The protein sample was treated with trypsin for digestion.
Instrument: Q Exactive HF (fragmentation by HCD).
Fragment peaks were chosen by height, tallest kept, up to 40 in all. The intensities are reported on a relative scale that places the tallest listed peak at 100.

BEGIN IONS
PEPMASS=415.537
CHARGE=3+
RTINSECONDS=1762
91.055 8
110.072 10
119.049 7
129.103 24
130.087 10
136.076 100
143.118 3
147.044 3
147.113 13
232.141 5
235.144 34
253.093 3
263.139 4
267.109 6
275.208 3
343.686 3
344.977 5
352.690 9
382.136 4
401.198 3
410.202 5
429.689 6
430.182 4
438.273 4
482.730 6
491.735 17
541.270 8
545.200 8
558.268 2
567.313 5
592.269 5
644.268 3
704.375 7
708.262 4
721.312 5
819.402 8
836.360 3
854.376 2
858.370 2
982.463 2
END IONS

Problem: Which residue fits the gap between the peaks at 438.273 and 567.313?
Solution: For a gap of 129.040, the match is glutamate (E), with residue mass 129.043.

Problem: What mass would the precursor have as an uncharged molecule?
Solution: Neutral mass = 3 × (m/z − 1.00728) = 1243.589 Da.

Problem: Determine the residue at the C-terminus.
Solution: The residue is lysine (K).

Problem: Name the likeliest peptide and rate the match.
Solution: YVYDHEYKK
Confidence in the match: very high, 99%

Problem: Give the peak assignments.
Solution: 110.072 Imm-H, 129.103 y_1-H2O, 130.087 y_1-NH3, 136.076 Imm-Y, 147.113 y_1, 235.144 a_2, 253.093 internal DH, 263.139 b_2, 267.109 internal HE, 275.208 y_2, 343.686 y_5-H2O++, 352.690 y_5++, 382.136 internal DHE, 401.198 y_6-H2O++, 410.202 y_6++, 438.273 y_3, 482.730 y_7-H2O++, 491.735 y_7++, 541.270 y_8++, 545.200 internal YDHE, 558.268 internal HEYK, 567.313 y_4, 704.375 y_5, 819.402 y_6, 982.463 y_7

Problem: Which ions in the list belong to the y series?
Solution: y1, y2, y3, y4, y5, y6, y7 and y8.

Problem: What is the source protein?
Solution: Peptidyl-dipeptidase Dcp (dcp, D8DSV3), residues 121 to 129.

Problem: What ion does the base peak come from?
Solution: The peak at m/z 136.076 comes from Imm-Y, that is, the immonium ion of tyrosine.